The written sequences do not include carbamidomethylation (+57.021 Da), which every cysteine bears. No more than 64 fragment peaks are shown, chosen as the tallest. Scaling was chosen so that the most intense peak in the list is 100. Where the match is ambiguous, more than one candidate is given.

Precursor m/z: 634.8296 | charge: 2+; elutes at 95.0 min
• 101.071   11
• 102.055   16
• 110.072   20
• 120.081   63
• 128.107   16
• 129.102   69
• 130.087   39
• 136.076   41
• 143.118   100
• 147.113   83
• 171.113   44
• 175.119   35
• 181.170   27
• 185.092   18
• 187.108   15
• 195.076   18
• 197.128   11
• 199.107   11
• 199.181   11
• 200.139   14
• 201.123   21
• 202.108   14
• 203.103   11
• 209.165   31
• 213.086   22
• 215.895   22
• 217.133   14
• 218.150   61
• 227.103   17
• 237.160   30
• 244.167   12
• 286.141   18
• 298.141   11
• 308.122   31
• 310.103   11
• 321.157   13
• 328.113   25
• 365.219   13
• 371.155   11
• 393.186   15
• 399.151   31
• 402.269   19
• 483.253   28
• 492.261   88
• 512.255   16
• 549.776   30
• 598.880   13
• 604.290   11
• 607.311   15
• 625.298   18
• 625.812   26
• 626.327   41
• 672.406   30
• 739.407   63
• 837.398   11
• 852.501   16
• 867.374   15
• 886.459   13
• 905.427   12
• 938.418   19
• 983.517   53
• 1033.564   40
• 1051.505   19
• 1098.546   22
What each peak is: 147.113 = y1 +K, 218.150 = y2 +A, 402.269 = y4 +AL, 739.407 = y7 +SLD[Cation:Na], 886.459 = y8 +F, 983.517 = y9 +P, 492.261 = y9 2+, 1098.546 = y10 +D, 549.776 = y10 2+, 171.113 = b2 +GI, 286.141 = b3 +D, 867.374 = b8, 938.418 = b9 +A, 1051.505 = b10 +L, 129.102 = y1-H2O, 130.087 = y1-NH3, 200.139 = y2-H2O, 201.123 = y2-NH3, 483.253 = y9-H2O 2+, 512.255 = b5-H2O, 143.118 = a2, 185.092 = internal DP-CO, 213.086 = internal DP, 120.081 = F immonium
Call: GIDPFSLDALAK and a sodium ion in place of a proton (+21.982 Da), position not fixed by the fragments
Conf.: 0.90
Source protein: T-complex protein 1 subunit zeta (Cct6a, P80317)
Position in protein: 296-307
Protein's organism: Mus musculus

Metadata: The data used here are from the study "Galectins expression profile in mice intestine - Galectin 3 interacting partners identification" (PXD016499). The biological source of the sample is Mus musculus. Conditions of this sample: strain: C57BL/6; material: jejunum enterocytes. Protein cleavage by trypsin. Fragmentation method: HCD.